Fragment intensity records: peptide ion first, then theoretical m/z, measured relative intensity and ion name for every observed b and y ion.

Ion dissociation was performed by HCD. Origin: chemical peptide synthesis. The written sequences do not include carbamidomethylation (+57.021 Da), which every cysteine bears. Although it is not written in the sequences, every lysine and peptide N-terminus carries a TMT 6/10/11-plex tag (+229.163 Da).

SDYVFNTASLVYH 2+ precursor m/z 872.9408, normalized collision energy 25
156.077,84 y1|317.202,2 b1
319.140,100 y2|418.208,20 y3
432.229,14 b2|531.293,6 y4
595.292,4 b3|618.325,7 y5
689.362,3 y6|694.361,14 b4
790.409,2 y7|841.429,11 b5
904.452,2 y8|955.472,9 b6
1051.521,3 y9|1056.520,6 b7
1127.557,10 b8|1214.589,14 b9
1313.652,3 y11|1327.673,14 b10
1426.742,36 b11|1428.679,1 y12
1589.805,16 b12

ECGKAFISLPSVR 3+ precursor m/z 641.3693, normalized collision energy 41
175.119,100 y1|274.187,12 y2
359.213,31 b1|361.219,5 y3
458.272,40 y4|467.265,20 b4++
502.784,45 b5++|519.243,9 b2
571.356,9 y5|576.318,50 b6++
632.860,33 b7++|658.388,22 y6
673.922,2 y10++|676.376,60 b8++
702.432,6 y11++|732.918,12 b9++
771.472,12 y7|782.448,11 y12++
824.960,3 b11++|874.495,6 b12++
918.541,10 y8|989.578,10 y9
1004.560,1 b5|1151.628,2 b6
1264.712,1 b7|1351.744,1 b8
1403.857,1 y11

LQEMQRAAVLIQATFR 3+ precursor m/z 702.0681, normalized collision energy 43
175.119,100 y1|322.187,18 y2
343.254,91 b1|423.235,10 y3
471.313,36 b2|494.272,26 y4
508.281,12 b6++|543.800,8 b7++
579.319,39 b8++|600.355,85 b3
622.331,32 y5|628.853,78 b9++
685.395,89 b10++|687.404,7 y12++
731.396,41 b4|735.415,31 y6
741.937,40 b11++|752.924,19 y13++
805.966,31 b12++|841.485,12 b13++
848.499,40 y7|859.455,22 b5
881.475,16 y15++|947.567,20 y8
965.543,8 b15++|1018.604,24 y9
1089.641,27 y10

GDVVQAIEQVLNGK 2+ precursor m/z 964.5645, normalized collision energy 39
287.192,8 b1|376.276,70 y1
402.219,100 b2|433.297,57 y2
501.287,63 b3|547.340,43 y3
600.355,68 b4|660.424,43 y4
728.414,62 b5|759.493,18 y5
799.451,64 b6|887.551,12 y6
912.535,37 b7|1016.594,17 y7
1041.578,19 b8|1129.678,8 y8
1169.636,22 b9|1200.715,8 y9
1268.705,13 b10|1328.774,10 y10
1381.789,7 b11

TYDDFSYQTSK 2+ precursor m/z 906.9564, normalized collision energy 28
376.276,33 y1|609.308,100 b3
724.335,100 b4|1089.578,67 y7
1204.605,67 y8

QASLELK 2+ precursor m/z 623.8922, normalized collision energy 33
358.229,100 b1|376.276,67 y1
429.266,53 b2|489.360,61 y2
516.298,35 b3|618.402,42 y3
629.382,28 b4|731.486,23 y4
758.425,69 b5|818.518,59 y5
871.509,32 b6|889.556,87 y6

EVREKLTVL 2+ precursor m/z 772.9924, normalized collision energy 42
231.170,11 y2|359.213,79 b1
458.281,33 b2|550.845,29 b5++
593.890,100 y8++|607.387,28 b6++
614.382,29 b3|657.911,62 b7++
707.445,21 b8++|743.425,41 b4
802.560,15 y5|931.603,16 y6
1087.704,7 y7|1186.772,23 y8

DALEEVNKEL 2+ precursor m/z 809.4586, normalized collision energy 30
345.197,61 b1|416.234,40 b2
529.318,39 b3|618.402,16 y3
658.361,37 b4|679.390,49 b8++
732.445,29 y4|743.911,100 b9++
787.404,39 b5|831.514,25 y5
886.472,18 b6|960.556,18 y6
1000.515,7 b7|1089.599,17 y7
1202.683,11 y8|1273.720,14 y9

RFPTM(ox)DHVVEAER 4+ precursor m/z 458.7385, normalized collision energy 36
175.119,44 y1|193.639,6 b1++
304.162,5 y2|366.224,3 b4++
375.199,35 y3|377.525,8 b7+++
386.271,3 b1|420.222,3 y7++
439.741,3 b5++|497.255,80 b6++
504.241,73 y4|565.784,52 b7++
603.310,100 y5|615.319,3 b8++
702.378,17 y6|993.503,3 b6

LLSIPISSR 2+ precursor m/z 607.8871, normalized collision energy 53
175.119,70 y1|262.151,17 y2
280.164,16 y5++|343.254,94 b1
349.183,16 y3|456.338,63 b2
462.267,3 y4|543.370,100 b3
559.320,21 y5|656.454,15 b4
672.404,3 y6|759.436,3 y7
872.520,4 y8

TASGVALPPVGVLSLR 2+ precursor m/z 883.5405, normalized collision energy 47
175.119,68 y1|288.203,12 y2
331.218,69 b1|375.235,11 y3
402.255,38 b2|488.319,10 y4
489.287,38 b3|546.308,95 b4
587.388,3 y5|644.409,16 y6
645.377,96 b5|716.414,100 b6
743.477,4 y7|829.498,32 b7
840.530,10 y8|937.583,36 y9
1050.667,5 y10|1121.704,8 y11
1220.772,2 y12|1277.794,4 y13
1364.826,3 y14|1435.863,3 y15

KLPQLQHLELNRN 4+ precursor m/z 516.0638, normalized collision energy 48
133.061,2 y1|289.162,5 y2
294.218,28 b1++|350.760,73 b2++
399.286,9 b3++|403.205,4 y3
463.315,100 b4++|516.289,12 y4
519.857,21 b5++|583.887,13 b6++
587.428,14 b1|645.331,16 y5
700.512,9 b2|758.416,11 y6
895.474,4 y7|925.624,4 b4
1038.708,2 b5

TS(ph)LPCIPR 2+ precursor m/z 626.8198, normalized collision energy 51
175.119,77 y1|272.172,100 y2
331.218,43 b1|385.256,14 y3
498.216,6 b2|545.286,7 y4
611.300,3 b3|642.339,31 y5
755.423,7 y6